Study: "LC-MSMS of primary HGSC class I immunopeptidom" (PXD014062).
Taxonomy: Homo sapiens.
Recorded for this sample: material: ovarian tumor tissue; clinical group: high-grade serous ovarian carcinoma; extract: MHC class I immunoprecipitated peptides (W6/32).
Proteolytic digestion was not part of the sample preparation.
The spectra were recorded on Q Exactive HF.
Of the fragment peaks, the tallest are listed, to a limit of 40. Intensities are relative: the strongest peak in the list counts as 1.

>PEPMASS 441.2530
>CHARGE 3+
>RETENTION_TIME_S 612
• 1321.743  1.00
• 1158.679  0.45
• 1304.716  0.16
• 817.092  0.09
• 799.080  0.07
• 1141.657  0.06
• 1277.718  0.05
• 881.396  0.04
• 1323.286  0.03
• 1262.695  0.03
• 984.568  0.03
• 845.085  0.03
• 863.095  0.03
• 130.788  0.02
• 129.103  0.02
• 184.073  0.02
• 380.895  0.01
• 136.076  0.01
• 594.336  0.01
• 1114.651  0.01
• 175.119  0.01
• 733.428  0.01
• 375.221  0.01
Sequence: RRVNTTQKRY
Estimated confidence: 0.60
Observed mass: 1320.737 Da
Fragment annotation:
136.08: Y immonium
594.34: y4+
984.57: b8+
1321.74: parent+